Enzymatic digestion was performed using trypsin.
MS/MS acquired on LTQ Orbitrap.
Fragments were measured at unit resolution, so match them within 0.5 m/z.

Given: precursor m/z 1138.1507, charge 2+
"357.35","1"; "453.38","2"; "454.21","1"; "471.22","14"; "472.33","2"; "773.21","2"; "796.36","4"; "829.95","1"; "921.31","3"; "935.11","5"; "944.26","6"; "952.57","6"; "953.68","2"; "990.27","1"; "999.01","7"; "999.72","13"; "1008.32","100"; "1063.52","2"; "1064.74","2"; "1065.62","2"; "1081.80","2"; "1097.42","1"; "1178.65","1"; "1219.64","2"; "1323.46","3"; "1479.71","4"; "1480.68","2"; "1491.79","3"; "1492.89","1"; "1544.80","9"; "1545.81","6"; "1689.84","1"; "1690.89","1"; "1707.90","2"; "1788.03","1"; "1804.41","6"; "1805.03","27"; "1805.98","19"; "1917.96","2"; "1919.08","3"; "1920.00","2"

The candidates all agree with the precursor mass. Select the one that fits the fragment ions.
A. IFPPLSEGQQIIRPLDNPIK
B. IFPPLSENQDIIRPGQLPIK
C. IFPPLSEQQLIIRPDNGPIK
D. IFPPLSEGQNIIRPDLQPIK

IFPPLSEGQQIIRPLDNPIK, labeled A. The b and y ions that match come to 18 for A, 9 for B, 8 for C and 8 for D.

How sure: near certain
Marked peaks: 471.22: y4+, 796.36: y7+, 1065.62: y9+, 1491.79: y13+, 1707.90: y15+, 1008.32: y18++, 1081.80: y19++, 1097.42: b10+, 1323.46: b12+, 1479.71: b13+, 1805.03: b16+, 1919.08: b17+, 999.01: y18-H2O++, 472.33: y4+ 13C, 1480.68: b13+ 13C, 1492.89: y13+ 13C, 1805.98: b16+ 13C, 1920.00: b17+ 13C